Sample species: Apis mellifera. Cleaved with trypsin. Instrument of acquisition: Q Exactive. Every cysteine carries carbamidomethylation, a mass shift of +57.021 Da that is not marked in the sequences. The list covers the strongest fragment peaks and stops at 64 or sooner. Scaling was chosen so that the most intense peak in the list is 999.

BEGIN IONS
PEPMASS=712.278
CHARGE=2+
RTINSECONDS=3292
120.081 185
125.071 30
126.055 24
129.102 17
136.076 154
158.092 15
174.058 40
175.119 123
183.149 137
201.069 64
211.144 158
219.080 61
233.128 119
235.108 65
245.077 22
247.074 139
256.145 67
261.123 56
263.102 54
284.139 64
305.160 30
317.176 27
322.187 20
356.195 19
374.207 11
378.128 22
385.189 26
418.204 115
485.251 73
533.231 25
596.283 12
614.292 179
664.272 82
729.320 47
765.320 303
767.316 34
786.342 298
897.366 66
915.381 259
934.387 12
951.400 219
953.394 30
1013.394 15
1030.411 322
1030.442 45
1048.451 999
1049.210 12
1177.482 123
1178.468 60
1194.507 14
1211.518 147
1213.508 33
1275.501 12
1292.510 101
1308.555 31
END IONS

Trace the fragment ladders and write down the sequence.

Taking the precursor at m/z 712.278 with its charge of 2+, we get a neutral mass of 1422.541 Da.

The y ladder begins at 19.018 (water plus a proton) and is read from the C-terminus:
y1 175.119: +156.101 = R
y2 322.187: +147.068 = F
y3 485.251: +163.064 = Y
y4 614.292: +129.041 = E
y5 729.320: +115.028 = D
y6 786.342: +57.022 = G
y7 915.381: +129.039 = E
y8 1030.411: +115.030 = D
y9 1177.482: +147.071 = F
y10 1292.510: +115.028 = D
Interval from the last y ion to the full peptide (MH+): 131.04 = M

This spectrum was matched to MDFDEGDEYFR, which has a computed mass of 1422.540 Da.

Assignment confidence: almost certain, 99%
Assignments:
imm F 120.081
imm Y 136.076
y1-NH3 158.092
y1 175.119
a2 219.080
internal DF-CO 235.108
internal DE 245.077
b2 247.074
internal DF 263.102
y2-NH3 305.160
y2 322.187
internal DFD 378.128
y3 485.251
y4-H2O 596.283
y4 614.292
y5 729.320
y6 786.342
y7-H2O 897.366
y7 915.381
y8-NH3 1013.394
y8 1030.411
y9 1177.482
y10 1292.510
Apparently also in the isolation window: LPYPWTMDNER (2+, m/z 711.33): b2 211.144, b3 374.207, y3 418.204, y4 533.231, y5 664.272, y6 765.320, y7 951.400, y8 1048.451, y9 1211.518